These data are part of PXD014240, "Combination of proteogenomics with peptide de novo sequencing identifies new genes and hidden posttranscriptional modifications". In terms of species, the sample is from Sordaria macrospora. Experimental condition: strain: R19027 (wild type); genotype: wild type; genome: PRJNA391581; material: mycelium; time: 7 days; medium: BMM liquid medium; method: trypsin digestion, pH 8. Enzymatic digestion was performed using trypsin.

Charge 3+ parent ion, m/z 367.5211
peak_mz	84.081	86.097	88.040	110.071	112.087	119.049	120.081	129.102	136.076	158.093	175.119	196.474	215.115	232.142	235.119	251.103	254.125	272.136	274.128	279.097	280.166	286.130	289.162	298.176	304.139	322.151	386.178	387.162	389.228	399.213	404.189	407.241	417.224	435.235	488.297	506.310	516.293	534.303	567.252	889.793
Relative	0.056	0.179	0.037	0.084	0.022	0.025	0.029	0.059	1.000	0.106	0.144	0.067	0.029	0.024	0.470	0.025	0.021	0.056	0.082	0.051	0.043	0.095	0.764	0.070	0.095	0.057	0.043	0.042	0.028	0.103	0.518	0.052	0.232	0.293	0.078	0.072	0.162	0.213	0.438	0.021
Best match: HPSLVYDGGR
Confidence: 0.99
Could also be: none found
Formula: C48H73N15O15
Bond coverage: 8 of 9
Taxon: Sordaria macrospora
Measured neutral mass: 1099.541 Da
Residues the ladder does not order: H1-P2
Fragment annotation: y1 (175.12), y2 (232.14), y3 (289.16), y4 (404.19), y5 (567.25), b2 (235.12), b3 (322.15), b4 (435.24), b5 (534.30), y1-NH3 (158.09), y2-NH3 (215.12), y3-NH3 (272.14), y4-H2O (386.18), y4-NH3 (387.16), b3-H2O (304.14), b4-H2O (417.22), b5-H2O (516.29), a4 (407.24), a5 (506.31), int. YD-CO (251.10), int. YD (279.10), int. PSL-H2O (280.17), int. PSL (298.18), imm. L/I (86.10), imm. D (88.04), imm. H (110.07), imm. R-NH3 (112.09), imm. Y (136.08)